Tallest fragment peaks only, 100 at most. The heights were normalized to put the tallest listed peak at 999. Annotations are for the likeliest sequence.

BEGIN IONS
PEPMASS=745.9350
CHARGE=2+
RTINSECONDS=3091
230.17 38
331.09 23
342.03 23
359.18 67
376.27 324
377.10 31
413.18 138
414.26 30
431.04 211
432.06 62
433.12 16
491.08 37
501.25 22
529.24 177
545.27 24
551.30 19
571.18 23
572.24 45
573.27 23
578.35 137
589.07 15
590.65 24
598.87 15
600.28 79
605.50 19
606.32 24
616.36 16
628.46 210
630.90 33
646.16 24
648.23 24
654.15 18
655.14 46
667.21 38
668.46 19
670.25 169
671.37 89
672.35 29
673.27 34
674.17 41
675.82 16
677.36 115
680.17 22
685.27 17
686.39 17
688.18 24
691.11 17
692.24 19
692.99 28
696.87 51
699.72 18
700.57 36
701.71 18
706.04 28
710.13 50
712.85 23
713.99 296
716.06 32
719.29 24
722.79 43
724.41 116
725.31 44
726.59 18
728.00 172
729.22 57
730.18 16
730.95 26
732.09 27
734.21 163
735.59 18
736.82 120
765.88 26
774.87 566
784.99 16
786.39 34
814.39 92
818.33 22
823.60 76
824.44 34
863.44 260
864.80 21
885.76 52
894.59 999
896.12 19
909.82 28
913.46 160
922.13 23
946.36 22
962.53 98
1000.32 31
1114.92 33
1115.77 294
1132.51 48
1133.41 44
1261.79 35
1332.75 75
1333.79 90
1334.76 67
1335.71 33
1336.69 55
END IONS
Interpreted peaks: 376.27 = y1 | 578.35 = y3 | 677.36 = y4 | 863.44 = y5 | 962.53 = y6 | 529.24 = b2 | 628.46 = b3 | 814.39 = b4 | 913.46 = b5 | 501.25 = a2 | 600.28 = a3 | 736.82 = p-H2O(2+) | 377.10 = y1 isotope
Best hit: (tmt)-EK(ac)VWVSDK(tmt) (secure)
Modifications: a TMT 6/10/11-plex tag on the N-terminus, acetylation on K2 and a TMT 6/10/11-plex tag on K8; Calculated monoisotopic mass: 1489.8546 Da; Precursor error: +0.6 ppm; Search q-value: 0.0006; Protein match: Xaa-Pro aminopeptidase 1 (XPNPEP1, Q9NQW7); Location: 286-293; Organism: Homo sapiens; Precursor neutral mass: 1489.855 Da; Residues whose order the peaks leave open: E1-K2, S6-D7

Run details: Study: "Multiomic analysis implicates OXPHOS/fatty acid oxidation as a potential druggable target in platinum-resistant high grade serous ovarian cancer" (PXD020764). The sample was prepared from Homo sapiens. Sample conditions: material: cells; health: high grade serous ovarian cancer; extract: acetyl-lysine peptide enrichment (acetylome); multiplexed conditions: cell line pairs (platinum-sensitive and resistant), carboplatin 8 h, 24 h or vehicle, plus bridge channel. The protein sample was treated with trypsin for digestion. The instrument in this experiment was Orbitrap Fusion; ions were fragmented by CID. Low-resolution MS/MS; allow 0.5 m/z on fragment masses.